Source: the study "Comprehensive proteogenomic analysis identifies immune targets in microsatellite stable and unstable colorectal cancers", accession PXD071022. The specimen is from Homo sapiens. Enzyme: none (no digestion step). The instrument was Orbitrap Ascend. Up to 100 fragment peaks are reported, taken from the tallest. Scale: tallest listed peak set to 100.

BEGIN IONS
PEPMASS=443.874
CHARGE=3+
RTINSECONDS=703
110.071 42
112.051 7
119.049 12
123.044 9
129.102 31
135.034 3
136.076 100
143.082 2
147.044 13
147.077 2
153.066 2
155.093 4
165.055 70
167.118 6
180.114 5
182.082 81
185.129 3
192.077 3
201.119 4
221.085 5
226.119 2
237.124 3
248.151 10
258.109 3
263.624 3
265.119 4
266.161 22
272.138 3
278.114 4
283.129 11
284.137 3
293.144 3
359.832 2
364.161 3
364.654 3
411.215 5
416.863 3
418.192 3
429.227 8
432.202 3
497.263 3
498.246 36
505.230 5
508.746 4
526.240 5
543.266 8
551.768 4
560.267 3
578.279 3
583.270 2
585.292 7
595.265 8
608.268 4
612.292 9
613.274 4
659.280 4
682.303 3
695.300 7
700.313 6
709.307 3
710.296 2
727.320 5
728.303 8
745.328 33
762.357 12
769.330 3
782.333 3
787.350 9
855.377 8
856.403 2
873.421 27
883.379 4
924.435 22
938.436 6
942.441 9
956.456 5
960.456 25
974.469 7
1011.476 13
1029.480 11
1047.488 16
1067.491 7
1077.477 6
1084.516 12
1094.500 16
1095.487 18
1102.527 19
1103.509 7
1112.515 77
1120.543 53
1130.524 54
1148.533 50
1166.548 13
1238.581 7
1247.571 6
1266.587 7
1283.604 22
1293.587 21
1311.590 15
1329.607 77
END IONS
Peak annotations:
182.082,y1
283.129,y2
585.292,y5
293.144,y5 2+
700.313,y6
787.350,y7
266.161,b2
429.227,b3
543.266,b4
272.138,b4 2+
745.328,b6
873.421,b7
960.456,b8
1047.488,b9
1148.533,b10
265.119,y2-H2O
682.303,y6-H2O
769.330,y7-H2O
883.379,y8-H2O
248.151,b2-H2O
411.215,b3-H2O
526.240,b4-NH3
263.624,b4-NH3 2+
612.292,b5-H2O
613.274,b5-NH3
727.320,b6-H2O
728.303,b6-NH3
364.161,b6-H2O 2+
364.654,b6-NH3 2+
856.403,b7-NH3
942.441,b8-H2O
1029.480,b9-H2O
1130.524,b10-H2O
1120.543,a10
1329.607,parent
278.114,internal YN
418.192,internal SDKS
110.071,immonium H
136.076,immonium Y
Candidates, best first:
1. HKYNSDKSSTY, very strong, 99%
Chemical formula: C57H84N16O21; Calculated mass: 1328.5997 Da; Matched intensity: 54%; Cleavages seen: 9 of 10; From protein: Cathepsin D (CTSD, P07339); Location: 121-131; Neutral mass: 1328.600 Da